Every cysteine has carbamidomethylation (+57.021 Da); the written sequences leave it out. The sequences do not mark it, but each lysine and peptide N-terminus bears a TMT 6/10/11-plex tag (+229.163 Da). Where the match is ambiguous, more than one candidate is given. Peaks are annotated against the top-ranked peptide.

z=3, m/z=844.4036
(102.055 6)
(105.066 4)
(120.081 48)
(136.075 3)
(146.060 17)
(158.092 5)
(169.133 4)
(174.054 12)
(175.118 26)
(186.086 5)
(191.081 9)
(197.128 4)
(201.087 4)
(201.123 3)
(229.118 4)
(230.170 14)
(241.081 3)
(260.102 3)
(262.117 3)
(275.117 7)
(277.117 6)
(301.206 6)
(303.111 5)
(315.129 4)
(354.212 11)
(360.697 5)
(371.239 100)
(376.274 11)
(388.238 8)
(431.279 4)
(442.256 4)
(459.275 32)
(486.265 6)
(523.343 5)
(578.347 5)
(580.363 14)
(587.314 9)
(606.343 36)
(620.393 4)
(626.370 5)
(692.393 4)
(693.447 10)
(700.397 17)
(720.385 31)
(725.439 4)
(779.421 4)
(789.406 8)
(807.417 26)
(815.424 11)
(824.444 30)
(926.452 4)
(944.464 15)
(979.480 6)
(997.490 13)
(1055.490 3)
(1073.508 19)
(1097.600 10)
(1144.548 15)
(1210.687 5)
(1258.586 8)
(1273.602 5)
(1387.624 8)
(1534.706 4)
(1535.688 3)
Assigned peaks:
371.239 → y3
120.081 → immonium F
606.343 → b4
459.275 → b3
720.385 → b5
175.118 → y1
807.417 → b6
1073.508 → y9
700.397 → y6
944.464 → y8
230.170 → tag ion
997.490 → b7
815.424 → y7
354.212 → y3-NH3
587.314 → y5
1258.586 → y11
789.406 → b6-H2O
388.238 → b2
979.480 → b7-H2O
486.265 → y4
277.117 → int FE
102.055 → immonium E
301.206 → b1
578.347 → a4
1273.602 → b9
158.092 → y1-NH3
186.086 → int NA
1534.706 → y13
779.421 → a6
197.128 → int PV
692.393 → a5
229.118 → int DL
201.087 → int AE
169.133 → int PV-CO
431.279 → a3
926.452 → y8-H2O
315.129 → int ENA
1055.490 → y9-H2O
201.123 → int DL-CO
262.117 → int FN
Candidates: {"ASAFNSW[Trp->Kynurenin]FENAEEDLTDPVR": 0.90}
Modifications: oxidation to kynurenine on W7; Precursor error: +2.9 ppm; Share of listed intensity explained: 73%; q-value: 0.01; From protein: EF-hand domain-containing protein (NEMVEDRAFT_v1g153193, A8DV03); Neutral mass: 2530.189 Da; Residues whose order the peaks leave open: F8-E9, N10-A11, P18-V19

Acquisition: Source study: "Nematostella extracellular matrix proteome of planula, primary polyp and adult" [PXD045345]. Sampled organism(s): Nematostella vectensis. Sample details: material: decellularized mesoglea (extracellular matrix). Proteolysis was carried out with trypsin. The data come from Q Exactive.